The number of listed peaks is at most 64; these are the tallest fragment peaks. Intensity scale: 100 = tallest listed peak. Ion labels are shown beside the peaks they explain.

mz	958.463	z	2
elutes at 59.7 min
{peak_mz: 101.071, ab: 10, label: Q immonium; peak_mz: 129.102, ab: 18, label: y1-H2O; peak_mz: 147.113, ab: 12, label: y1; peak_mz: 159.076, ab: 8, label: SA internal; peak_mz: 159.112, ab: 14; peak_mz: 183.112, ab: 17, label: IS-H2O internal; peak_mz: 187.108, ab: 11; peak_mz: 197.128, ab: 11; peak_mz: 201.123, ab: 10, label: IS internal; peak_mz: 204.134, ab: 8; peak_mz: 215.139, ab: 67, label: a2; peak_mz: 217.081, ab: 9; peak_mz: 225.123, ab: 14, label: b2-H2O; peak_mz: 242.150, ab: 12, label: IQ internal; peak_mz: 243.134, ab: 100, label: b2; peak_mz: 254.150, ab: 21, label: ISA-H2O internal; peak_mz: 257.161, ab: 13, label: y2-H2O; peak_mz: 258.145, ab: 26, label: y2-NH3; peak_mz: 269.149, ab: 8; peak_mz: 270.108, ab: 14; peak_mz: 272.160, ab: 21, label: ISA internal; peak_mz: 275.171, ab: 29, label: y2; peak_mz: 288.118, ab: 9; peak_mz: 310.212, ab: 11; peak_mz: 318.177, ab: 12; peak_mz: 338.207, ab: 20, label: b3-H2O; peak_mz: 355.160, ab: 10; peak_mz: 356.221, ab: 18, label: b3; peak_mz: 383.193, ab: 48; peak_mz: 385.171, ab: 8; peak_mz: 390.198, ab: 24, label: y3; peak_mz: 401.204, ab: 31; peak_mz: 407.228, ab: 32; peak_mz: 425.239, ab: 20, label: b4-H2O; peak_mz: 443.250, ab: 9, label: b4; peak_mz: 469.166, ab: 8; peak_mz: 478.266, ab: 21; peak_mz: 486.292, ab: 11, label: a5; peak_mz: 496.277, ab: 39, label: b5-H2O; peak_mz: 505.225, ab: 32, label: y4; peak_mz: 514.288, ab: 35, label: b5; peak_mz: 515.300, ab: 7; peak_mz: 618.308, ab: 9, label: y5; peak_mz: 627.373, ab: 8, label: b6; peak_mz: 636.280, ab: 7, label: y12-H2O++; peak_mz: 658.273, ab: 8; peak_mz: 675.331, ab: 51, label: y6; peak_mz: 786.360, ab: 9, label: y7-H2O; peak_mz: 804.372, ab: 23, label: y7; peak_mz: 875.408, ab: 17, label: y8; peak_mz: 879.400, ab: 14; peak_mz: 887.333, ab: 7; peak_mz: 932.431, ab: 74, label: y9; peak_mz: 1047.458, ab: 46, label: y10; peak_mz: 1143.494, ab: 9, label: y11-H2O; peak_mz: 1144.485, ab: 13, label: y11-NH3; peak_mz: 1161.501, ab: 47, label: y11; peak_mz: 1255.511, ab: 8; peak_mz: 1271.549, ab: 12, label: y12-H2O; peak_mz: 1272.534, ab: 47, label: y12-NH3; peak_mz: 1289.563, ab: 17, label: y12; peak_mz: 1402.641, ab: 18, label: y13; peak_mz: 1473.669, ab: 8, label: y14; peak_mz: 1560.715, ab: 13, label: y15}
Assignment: ELISAIQNN[Deamidated]GAEGLDDQK
Match probability: 99%
Mods: deamidation on N9
Formula: C79H130N22O33
Monoisotopic mass: 1914.9171 Da
Explained intensity: 77%
Backbone bonds with an ion: 16 of 17
Protein match: FI23980p1 (Gpkow, Q9VES0)
Observed mass: 1914.911 Da
Order not fixed by the main ion series: E1-L2

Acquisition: Material from Drosophila melanogaster was analysed. Digestion of the proteins employed trypsin. How were the spectra acquired? On Q Exactive, using HCD.